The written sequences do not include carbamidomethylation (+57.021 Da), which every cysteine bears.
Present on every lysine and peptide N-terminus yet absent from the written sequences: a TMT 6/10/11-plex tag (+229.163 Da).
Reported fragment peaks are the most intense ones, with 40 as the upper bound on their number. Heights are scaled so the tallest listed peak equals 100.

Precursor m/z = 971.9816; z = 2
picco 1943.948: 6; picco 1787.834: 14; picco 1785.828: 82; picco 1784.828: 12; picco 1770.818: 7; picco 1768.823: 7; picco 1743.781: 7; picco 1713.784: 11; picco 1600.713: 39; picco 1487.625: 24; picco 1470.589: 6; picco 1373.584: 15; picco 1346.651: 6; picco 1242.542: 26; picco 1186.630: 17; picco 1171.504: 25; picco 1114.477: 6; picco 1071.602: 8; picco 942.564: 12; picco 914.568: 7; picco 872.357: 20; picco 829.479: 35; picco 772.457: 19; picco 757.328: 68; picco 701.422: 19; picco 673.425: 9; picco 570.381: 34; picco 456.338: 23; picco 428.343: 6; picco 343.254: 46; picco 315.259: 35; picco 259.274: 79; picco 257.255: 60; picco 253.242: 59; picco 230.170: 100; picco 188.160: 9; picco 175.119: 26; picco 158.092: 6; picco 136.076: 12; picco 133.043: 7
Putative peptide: LLNMAGIEDCYTSAR
Posterior probability: 0.99
Next best: none
PTMs: only the fixed ones
Chemical formula: C79[13C]4H136N21[15N]O27S2
Error: -0.2 ppm
Matched intensity: 64%
Bonds covered: 10 of 14
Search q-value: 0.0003
Species: Mytilus galloprovincialis
Stretches of unproven order: C10-A14
Matched peaks: 133.043 (Imm-C(cam)), 136.076 (Imm-Y), 158.092 (y1-NH3), 175.119 (y1), 230.170 (intact tag), 315.259 (a1), 343.254 (b1), 428.343 (a2), 456.338 (b2), 570.381 (b3), 673.425 (a4), 701.422 (b4), 757.328 (y6), 772.457 (b5), 829.479 (b6), 872.357 (y7), 914.568 (a7), 942.564 (b7), 1071.602 (b8), 1114.477 (y9), 1171.504 (y10), 1186.630 (b9), 1242.542 (y11), 1373.584 (y12), 1470.589 (y13-NH3), 1487.625 (y13), 1600.713 (y14)

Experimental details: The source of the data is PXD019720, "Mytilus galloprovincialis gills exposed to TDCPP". The analysed material came from Mytilus galloprovincialis. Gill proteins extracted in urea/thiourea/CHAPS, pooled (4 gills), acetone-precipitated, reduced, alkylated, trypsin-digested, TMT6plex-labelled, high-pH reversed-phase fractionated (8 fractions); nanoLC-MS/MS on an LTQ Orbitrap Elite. Recorded for this sample: run type: fraction series; material: gills; mixed conditions: control, solvent control (acetone) and TDCPP 10 µg/L at 7 and 28 days; extract: high pH reversed-phase peptide fraction; fraction: fraction 5. The protease here was trypsin. The experiment used LTQ Orbitrap Elite as its mass spectrometer.